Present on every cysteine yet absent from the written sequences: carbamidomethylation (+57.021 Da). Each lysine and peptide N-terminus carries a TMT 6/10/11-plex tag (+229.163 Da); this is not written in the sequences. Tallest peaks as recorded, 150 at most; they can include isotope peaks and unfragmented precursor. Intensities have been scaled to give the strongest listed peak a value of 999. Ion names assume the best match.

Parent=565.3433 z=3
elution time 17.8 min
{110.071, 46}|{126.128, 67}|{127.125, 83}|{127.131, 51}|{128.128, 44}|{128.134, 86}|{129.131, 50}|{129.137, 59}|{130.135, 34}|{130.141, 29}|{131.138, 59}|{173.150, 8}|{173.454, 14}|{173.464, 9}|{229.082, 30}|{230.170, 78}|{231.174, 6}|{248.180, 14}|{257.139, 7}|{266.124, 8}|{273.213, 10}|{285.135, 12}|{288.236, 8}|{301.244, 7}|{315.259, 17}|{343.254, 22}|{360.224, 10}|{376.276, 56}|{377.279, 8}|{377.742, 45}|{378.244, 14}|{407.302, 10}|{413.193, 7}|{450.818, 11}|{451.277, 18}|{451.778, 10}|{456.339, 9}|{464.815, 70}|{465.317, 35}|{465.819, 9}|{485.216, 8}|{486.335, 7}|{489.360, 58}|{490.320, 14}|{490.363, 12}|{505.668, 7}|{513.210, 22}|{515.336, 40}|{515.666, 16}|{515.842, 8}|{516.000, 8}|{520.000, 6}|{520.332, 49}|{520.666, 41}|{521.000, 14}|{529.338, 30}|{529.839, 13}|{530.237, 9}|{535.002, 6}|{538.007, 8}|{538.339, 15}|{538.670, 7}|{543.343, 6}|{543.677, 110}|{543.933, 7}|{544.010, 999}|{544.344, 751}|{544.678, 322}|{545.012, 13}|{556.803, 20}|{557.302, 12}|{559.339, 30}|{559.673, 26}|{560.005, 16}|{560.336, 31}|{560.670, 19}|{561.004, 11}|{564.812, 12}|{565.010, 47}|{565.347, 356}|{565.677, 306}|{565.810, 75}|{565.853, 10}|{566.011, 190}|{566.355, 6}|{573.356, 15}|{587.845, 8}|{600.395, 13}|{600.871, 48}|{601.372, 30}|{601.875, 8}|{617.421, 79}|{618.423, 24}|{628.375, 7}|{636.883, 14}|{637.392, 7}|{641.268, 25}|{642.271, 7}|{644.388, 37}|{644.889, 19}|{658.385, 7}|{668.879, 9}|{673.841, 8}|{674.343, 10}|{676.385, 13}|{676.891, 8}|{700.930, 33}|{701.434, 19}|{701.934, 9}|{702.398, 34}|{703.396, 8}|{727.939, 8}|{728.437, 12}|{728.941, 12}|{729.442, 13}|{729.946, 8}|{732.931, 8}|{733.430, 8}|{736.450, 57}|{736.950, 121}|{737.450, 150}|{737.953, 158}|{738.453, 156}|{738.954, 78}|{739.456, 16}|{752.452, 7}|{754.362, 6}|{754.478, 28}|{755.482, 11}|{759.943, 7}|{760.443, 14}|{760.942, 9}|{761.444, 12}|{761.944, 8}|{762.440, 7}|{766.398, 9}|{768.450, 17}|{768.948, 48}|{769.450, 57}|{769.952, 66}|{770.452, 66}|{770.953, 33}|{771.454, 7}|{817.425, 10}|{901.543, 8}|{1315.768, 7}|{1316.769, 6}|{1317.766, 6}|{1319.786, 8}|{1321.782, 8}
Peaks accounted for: parent-CH4SO(3+) = 544.010; parent-CH4SO(3+)+i = 544.344; parent-CH4SO(3+)+2i = 544.678; tag reporter = 128.134; tag reporter = 127.125; whole tag = 230.170; b4(2+) = 464.815; tag reporter = 126.128; tag reporter = 131.138; tag reporter = 129.137; y1 = 376.276; tag reporter = 127.131; tag reporter = 129.131; b5-H2O(2+) = 520.332; tag reporter = 128.128; y7-CH4SO(2+) = 644.388; b4(2+)+i = 465.317; tag reporter = 130.135; y4-CH4SO = 702.398; parent-H2O(3+)+3i = 560.336; b5(2+) = 529.338; parent-H2O(3+) = 559.339; tag reporter = 130.141; parent-H2O(3+)+i = 559.673; b1 = 343.254; y7-CH4SO(2+)+i = 644.889; a1 = 315.259; parent-H2O(3+)+2i = 560.005; y3-CH4SO = 573.356; y2 = 490.320; y7(2+) = 676.385; b5(2+)+i = 529.839; parent-CH4SO(3+)+3i = 545.012; y5-CH4SO = 817.425; b3(2+) = 407.302; y4 = 766.398; b2 = 456.339; b4(2+)+2i = 465.819; y1+i = 377.279; y4-CH4SO+i = 703.396; y7(2+)+i = 676.891; whole tag+i = 231.174
Likeliest peptide: ILKDEM[Oxidation]NK (prob. 0.90)
Modified residues: oxidation on M6 | Matched intensity: 50% | Cleavages seen: 7 of 7 | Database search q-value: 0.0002 | From protein: Outer dense fiber protein 2 (ODF2, Q5BJF6) | Protein's organism: Homo sapiens | Residues the ladder does not order: none

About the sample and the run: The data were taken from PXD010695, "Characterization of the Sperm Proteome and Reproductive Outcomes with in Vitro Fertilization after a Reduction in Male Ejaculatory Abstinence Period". The biological source of the sample is Homo sapiens. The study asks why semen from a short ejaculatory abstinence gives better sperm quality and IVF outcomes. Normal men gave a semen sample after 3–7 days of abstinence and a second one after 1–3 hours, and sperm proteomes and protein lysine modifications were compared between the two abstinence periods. Sample details: material: sperm from semen; clinical group: normal. Peptides were produced with trypsin as the protease. Instrument = Orbitrap Fusion; fragmentation = HCD.